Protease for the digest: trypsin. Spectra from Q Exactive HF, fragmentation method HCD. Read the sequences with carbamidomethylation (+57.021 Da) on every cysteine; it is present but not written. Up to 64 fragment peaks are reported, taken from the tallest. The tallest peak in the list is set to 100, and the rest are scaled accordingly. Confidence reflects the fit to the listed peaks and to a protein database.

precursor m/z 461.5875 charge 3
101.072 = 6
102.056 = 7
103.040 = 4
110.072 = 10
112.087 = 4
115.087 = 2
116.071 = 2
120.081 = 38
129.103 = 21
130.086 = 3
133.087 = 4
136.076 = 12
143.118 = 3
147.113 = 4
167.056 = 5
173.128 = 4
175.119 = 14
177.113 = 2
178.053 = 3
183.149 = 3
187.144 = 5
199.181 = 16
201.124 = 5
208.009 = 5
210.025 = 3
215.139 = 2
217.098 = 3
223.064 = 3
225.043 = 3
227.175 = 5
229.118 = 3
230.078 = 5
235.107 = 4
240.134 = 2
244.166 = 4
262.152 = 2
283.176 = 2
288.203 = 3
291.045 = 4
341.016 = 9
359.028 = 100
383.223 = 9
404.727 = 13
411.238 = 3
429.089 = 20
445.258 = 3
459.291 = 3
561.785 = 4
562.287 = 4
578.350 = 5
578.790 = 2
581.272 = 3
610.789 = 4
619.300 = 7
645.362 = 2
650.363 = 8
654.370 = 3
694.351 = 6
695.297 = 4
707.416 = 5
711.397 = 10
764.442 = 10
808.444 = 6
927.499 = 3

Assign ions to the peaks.
y(1) 175.12
y(2) 288.20
y(5) 707.42
y(6) 764.44
y(7) 927.50
y(9)^2 578.79
b(2) 227.18
b(5) 619.30
a(2) 199.18
imm Q 101.07
imm R-17 112.09
imm Y 136.08

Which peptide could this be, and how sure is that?
1. LLDNYGYKQIR, probability 0.99

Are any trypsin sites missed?
1 altogether: after K8.